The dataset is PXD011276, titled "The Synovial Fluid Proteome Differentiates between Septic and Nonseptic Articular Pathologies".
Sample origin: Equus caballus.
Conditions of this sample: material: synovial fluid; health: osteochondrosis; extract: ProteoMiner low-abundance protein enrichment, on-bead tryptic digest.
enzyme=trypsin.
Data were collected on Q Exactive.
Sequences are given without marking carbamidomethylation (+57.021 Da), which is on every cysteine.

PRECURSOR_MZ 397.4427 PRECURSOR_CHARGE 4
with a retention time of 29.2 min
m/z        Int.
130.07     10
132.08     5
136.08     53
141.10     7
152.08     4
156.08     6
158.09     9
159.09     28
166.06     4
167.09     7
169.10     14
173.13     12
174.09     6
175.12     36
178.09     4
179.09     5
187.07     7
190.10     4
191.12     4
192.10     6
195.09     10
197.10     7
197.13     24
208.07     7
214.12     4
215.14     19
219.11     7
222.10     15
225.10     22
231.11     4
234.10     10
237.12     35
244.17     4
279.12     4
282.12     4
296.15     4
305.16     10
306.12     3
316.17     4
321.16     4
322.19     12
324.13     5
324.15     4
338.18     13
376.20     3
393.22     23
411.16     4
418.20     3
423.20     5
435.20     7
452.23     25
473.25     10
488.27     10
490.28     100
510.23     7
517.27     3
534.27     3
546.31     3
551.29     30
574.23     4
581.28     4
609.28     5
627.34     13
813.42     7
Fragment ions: 136.08 (imm. Y) | 141.10 (int. PA-28) | 158.09 (y1-17) | 159.09 (imm. W) | 167.09 (int. HG-28) | 169.10 (int. PA) | 175.12 (y1) | 187.07 (int. GE) | 191.12 (int. AF-28) | 195.09 (int. HG) | 197.10 (int. SH-28) | 219.11 (int. AF) | 225.10 (int. SH) | 237.12 (a2) | 282.12 (int. SHG) | 305.16 (y2-17) | 316.17 (int. PAF) | 322.19 (y2) | 376.20 (y3-17) | 393.22 (y3) | 411.16 (int. SHGE) | 423.20 (int. HGEV) | 473.25 (y4-17) | 490.28 (y4) | 627.34 (y5) | 813.42 (y6)
First choice: TYSHGEVWHPAFR
Conf.: 0.99
Other candidates: none close
Error: -0.6 ppm; Cleavages seen: 6 of 12; Source protein: Chordin like 2 (CHRDL2, A0A3Q2I865); Measured neutral mass: 1585.742 Da